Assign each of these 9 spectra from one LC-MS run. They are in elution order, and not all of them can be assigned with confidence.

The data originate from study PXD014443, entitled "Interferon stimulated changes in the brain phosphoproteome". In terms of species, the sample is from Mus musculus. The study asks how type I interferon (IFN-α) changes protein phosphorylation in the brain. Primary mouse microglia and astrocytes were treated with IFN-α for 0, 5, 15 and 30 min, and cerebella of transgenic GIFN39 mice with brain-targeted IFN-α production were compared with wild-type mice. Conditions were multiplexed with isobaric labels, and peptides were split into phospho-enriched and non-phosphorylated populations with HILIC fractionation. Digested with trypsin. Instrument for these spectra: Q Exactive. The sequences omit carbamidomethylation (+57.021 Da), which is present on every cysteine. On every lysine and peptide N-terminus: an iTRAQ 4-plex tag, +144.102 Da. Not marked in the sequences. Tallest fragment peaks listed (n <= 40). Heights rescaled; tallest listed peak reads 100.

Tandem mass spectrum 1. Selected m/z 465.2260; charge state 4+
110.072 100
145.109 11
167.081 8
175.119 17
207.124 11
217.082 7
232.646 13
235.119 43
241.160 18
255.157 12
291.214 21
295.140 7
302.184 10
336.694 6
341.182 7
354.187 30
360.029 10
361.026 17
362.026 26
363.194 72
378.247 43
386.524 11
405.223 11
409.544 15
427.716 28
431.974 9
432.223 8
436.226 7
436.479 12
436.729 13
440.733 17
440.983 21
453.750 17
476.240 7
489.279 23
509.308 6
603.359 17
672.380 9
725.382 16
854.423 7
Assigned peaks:
immonium H	110.072
b5²⁺	363.194
int(PH)	235.119
y2	378.247
b5-H2O²⁺	354.187
b6²⁺	427.716
y3-NH3	489.279
prec-H3PO4⁴⁺ M+1	440.983
y1	291.214
prec-H3PO4⁴⁺	440.733
y7-H3PO4²⁺	453.750
y4	603.359
b5	725.382
b3²⁺	255.157
y6-H3PO4²⁺	405.223
whole tag	145.109
int(PH-CO)	207.124
y4²⁺	302.184
y5-H3PO4	672.380
b7²⁺	476.240
b6	854.423
int(TD)	217.082
b3	509.308
y5-H3PO4²⁺	336.694
Interpretation: RAHTDEPHS[Phospho]PQSK [confident]
Mods: phosphorylation on S9; Molecular formula: C69[13C]6H121N24[15N]2O27P; Calculated mass: 1856.8774 Da; Organism: Mus musculus; Stretches of unproven order: R1-H3, T4-D5, H8-S9, P10-Q11

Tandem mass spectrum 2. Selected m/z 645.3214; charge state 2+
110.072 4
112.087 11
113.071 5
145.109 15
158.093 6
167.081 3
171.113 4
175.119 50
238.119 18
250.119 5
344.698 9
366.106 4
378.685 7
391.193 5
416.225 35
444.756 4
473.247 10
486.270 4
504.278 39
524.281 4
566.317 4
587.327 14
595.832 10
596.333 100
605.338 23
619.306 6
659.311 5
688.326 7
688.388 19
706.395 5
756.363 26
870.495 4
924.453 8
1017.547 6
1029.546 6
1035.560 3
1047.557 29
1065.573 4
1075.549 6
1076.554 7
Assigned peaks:
prec-H3PO4²⁺	596.333
y1	175.119
y4	504.278
b4-H3PO4	688.388
whole tag	145.109
immonium R-NH3	112.087
b4-H3PO4²⁺	344.698
y6-H3PO4	688.326
y1-NH3	158.093
y5	619.306
b7-H3PO4	1017.547
y3	391.193
y4-H2O	486.270
b6-H3PO4²⁺	444.756
Interpretation: SKS[Phospho]DLSER [fairly confident] or S[Phospho]KSDLSER [doubtful]
Mods: phosphorylation on S3; Molecular formula: C44[13C]6H89N14[15N]2O21P; Calculated mass: 1288.6268 Da; Organism: Mus musculus; Stretches of unproven order: S1-S3, S6-E7

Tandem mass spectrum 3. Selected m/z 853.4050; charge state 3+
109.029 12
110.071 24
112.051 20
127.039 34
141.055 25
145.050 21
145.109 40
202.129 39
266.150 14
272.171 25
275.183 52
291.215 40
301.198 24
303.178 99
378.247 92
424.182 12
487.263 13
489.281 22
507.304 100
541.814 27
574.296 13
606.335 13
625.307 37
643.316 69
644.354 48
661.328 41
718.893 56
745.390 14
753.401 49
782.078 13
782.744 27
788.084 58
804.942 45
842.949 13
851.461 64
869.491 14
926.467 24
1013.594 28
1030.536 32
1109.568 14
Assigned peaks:
y6²⁺	507.304
b2	303.178
y2	378.247
b6-H2O	643.316
y10-H3PO4²⁺	718.893
a2	275.183
y4	644.354
b6	661.328
y1	291.215
whole tag	145.109
b1	202.129
y6	1013.594
y7-H3PO4²⁺	541.814
immonium H	110.071
b9-H3PO4	926.467
y3-H2O	489.281
b4	487.263
y8-H3PO4²⁺	606.335
b5	574.296
Interpretation: GTPSSSPVS[Phospho]PQES[Phospho]PKHESK [fairly confident]
Mods: phosphorylation on S9 and phosphorylation on S13; Molecular formula: C94[13C]9H170N27[15N]3O41P2; Calculated mass: 2557.1828 Da; Organism: Mus musculus; Stretches of unproven order: P3-S4, P7-S13, P14-K15, H16-E17

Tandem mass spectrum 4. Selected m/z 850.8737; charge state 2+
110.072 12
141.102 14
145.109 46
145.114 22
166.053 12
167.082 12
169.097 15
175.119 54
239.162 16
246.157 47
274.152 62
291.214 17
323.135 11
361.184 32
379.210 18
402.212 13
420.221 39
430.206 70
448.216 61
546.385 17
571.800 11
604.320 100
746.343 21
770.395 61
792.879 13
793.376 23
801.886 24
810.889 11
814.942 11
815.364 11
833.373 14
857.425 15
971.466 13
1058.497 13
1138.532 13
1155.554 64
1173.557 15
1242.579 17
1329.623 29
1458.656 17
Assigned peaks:
y5	604.320
b3-H2O	430.206
y11-H3PO4	1155.554
b1	274.152
y7-H3PO4	770.395
b3	448.216
y1	175.119
a1	246.157
whole tag	145.109
a3	420.221
b2	361.184
y13-H3PO4	1329.623
prec-H3PO4²⁺	801.886
b6	746.343
y3	379.210
y12-H3PO4	1242.579
y8-H3PO4	857.425
b7	833.373
y10-H3PO4	1058.497
y9-H3PO4	971.466
b7-H2O	815.364
Interpretation: ESSPSNSPS[Phospho]PQGFR [confident]
Mods: phosphorylation on S9; Molecular formula: C65[13C]3H106N20[15N]O28P; Calculated mass: 1699.7325 Da; Organism: Mus musculus; Stretches of unproven order: P4-N6, P8-S9, P10-Q11, G12-F13

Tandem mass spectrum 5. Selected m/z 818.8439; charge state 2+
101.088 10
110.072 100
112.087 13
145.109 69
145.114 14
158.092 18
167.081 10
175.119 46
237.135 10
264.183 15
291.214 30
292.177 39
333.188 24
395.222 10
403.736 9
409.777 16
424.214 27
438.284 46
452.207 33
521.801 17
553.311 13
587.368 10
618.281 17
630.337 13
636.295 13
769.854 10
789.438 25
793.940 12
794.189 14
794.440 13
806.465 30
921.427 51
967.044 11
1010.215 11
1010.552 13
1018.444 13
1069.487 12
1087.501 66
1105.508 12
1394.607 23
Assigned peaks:
whole tag	145.109
y11-H3PO4	1087.501
y9	921.427
y1	175.119
b1	292.177
b2	452.207
a2	424.214
y3	333.188
y1-NH3	158.092
b4-H3PO4	618.281
a1	264.183
immonium R-NH3	112.087
y6	636.295
prec-H3PO4²⁺	769.854
Interpretation: FCPS[Phospho]PSTSSEGTR [confident]
Mods: phosphorylation on S4; Molecular formula: C61[13C]3H102N18[15N]O27PS; Calculated mass: 1635.6722 Da; Organism: Mus musculus; Stretches of unproven order: P3-S4, P5-T7, S8-E10, G11-T12

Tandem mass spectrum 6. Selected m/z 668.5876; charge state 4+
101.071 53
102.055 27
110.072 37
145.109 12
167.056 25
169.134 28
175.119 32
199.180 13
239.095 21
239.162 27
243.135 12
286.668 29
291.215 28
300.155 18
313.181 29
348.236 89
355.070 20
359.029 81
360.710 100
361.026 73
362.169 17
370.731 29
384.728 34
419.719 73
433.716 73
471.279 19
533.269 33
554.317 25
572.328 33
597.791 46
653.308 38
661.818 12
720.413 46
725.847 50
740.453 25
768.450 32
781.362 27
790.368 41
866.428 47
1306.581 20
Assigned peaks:
y5²⁺	360.710
y2	348.236
b6²⁺	433.716
immonium Q	101.071
y12²⁺	725.847
b6	866.428
y5	720.413
y9²⁺	597.791
y13²⁺	790.368
y10-NH3²⁺	653.308
b6-H3PO4²⁺	384.728
b4-H3PO4	572.328
y8²⁺	533.269
b6-H3PO4	768.450
b4-H3PO4²⁺	286.668
y1	291.215
immonium E	102.055
y13-H2O²⁺	781.362
b3-H2O	471.279
int(LEG)	300.155
int(LE)	243.135
y10²⁺	661.818
whole tag	145.109
Interpretation: RTST[Phospho]PVILEGAQEETDTRDGK [tentative] or RTS[Phospho]TPVILEGAQEETDTRDGK [doubtful] or RT[Phospho]STPVILEGAQEETDTRDGK [doubtful]
Organism: Mus musculus

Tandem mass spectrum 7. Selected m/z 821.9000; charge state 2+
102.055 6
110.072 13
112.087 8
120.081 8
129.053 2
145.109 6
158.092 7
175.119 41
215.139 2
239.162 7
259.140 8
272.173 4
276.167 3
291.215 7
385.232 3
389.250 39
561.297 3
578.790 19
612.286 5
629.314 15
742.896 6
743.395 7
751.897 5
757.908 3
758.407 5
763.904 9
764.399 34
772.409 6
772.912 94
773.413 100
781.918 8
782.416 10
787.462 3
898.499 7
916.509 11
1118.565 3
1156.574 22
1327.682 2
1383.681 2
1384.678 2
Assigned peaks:
prec-H3PO4²⁺ M+1	773.413
prec-H3PO4²⁺	772.912
y1	175.119
y3	389.250
b10-H3PO4	1156.574
b10-H3PO4²⁺	578.790
b5-H3PO4	629.314
y8	916.509
immonium R-NH3	112.087
y2-NH3	259.140
y1-NH3	158.092
y8-H2O	898.499
whole tag	145.109
immonium E	102.055
y7-H2O²⁺	385.232
y10	1118.565
y7	787.462
y2	276.167
y5	561.297
int(LT)	215.139
Interpretation: GS[Phospho]RSDELLGDLTR [fairly confident] or GSRS[Phospho]DELLGDLTR [doubtful]
Mods: phosphorylation on S2; Molecular formula: C61[13C]3H112N20[15N]O27P; Calculated mass: 1641.7845 Da; Organism: Mus musculus; Stretches of unproven order: G1-R3, S4-D5, G9-D10

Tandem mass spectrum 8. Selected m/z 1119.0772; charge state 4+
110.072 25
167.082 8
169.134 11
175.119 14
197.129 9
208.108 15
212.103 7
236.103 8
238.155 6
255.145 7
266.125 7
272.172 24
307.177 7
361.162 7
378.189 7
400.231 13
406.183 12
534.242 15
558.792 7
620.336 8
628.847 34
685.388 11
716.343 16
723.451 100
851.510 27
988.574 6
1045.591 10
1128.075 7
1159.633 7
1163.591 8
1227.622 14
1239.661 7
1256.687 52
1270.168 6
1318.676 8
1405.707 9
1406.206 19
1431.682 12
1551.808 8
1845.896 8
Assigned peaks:
y6	723.451
y11	1256.687
y11²⁺	628.847
y7	851.510
immonium H	110.072
y2	272.172
b26-H3PO4²⁺ M+1	1406.206
b12²⁺	716.343
int(PNGHQ)	534.242
b22²⁺	1227.622
y1	175.119
y3	400.231
b12	1431.682
int(PNGH)	406.183
int(PV-CO)	169.134
y12²⁺	685.388
y9	1045.591
int(PV)	197.129
b26-H3PO4²⁺	1405.707
y11-NH3²⁺	620.336
b21²⁺	1163.591
b24-H3PO4²⁺	1318.676
b16	1845.896
y2-NH3	255.145
b20²⁺	1128.075
int(HQ)	266.125
y11-NH3	1239.661
b9²⁺	558.792
int(PN)	212.103
y10	1159.633
y8	988.574
Interpretation: RLAAQESSEAEDVTVDRGPVAQLS[Phospho]SSPVLPNGHQPLLQPR [tentative] or RLAAQESSEAEDVTVDRGPVAQLSSS[Phospho]PVLPNGHQPLLQPR [tentative] or RLAAQESSEAEDVTVDRGPVAQLSS[Phospho]SPVLPNGHQPLLQPR [doubtful]
Organism: Mus musculus

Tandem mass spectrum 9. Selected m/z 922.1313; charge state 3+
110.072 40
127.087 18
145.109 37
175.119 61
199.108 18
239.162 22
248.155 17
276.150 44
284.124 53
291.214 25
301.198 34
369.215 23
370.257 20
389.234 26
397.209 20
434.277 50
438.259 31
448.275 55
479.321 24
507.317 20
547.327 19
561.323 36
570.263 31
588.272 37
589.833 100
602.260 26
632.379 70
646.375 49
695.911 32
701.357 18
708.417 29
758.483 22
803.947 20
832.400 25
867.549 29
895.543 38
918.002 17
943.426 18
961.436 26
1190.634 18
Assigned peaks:
b8²⁺	589.833
y1	175.119
b5²⁺	448.275
int(PEG)	284.124
b9²⁺	646.375
b1	276.150
immonium H	110.072
b5	895.543
y5-H3PO4	588.272
whole tag	145.109
b7²⁺	561.323
b10²⁺	695.911
a5	867.549
b2	389.234
y8-H3PO4	961.436
y7-H3PO4	832.400
b4	758.483
int(PKH)	507.317
int(PK)	370.257
int(PEGI)	397.209
b12²⁺	803.947
y6-H3PO4	701.357
a1	248.155
b14²⁺	918.002
Interpretation: MLPKHPEGIVSEVEMLSS[Phospho]QER [leaning] or MLPKHPEGIVSEVEMLS[Phospho]SQER [doubtful]
Organism: Mus musculus